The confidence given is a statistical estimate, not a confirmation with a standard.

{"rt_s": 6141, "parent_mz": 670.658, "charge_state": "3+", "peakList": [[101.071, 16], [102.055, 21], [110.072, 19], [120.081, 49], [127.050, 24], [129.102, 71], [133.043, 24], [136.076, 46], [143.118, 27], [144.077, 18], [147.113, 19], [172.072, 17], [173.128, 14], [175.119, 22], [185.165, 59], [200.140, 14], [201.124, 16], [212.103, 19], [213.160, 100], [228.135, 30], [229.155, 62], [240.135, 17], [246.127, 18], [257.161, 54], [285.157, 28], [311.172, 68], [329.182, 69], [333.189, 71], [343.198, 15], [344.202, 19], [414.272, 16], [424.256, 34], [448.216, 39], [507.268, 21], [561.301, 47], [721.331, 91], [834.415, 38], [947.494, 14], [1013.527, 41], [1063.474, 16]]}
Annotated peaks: 102.055: Imm-E, 133.043: Imm-C(cam), 136.076: Imm-Y, 144.077: a1, 172.072: b1, 175.119: y1, 257.161: a2, 285.157: b2, 333.189: y3, 448.216: y4, 561.301: y5, 721.331: y6, 834.415: y7, 947.494: y8, 1063.474: b8
Leading candidate: [+57.0215]-NLNEKDYELLC[+57.0215]LDGTR
Match confidence: fairly confident, 85%
Formula: C84H136N24O31S; Theoretical neutral mass: 2008.9524 Da; Matched intensity: 39%; Cleavages seen: 9 of 15; Protein: Serotransferrin (TF, P02787); Location: 572-587; Protein's organism: Homo sapiens; Precursor neutral mass: 2008.952 Da; Order taken from the database: N3-E8, G14-T15

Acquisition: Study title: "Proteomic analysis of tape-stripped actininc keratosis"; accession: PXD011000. The specimen is from Homo sapiens. Sample conditions: material: skin stratum corneum (tape strip); clinical group: actinic keratosis lesion. Protease: trypsin. Acquisition: HCD on Q Exactive.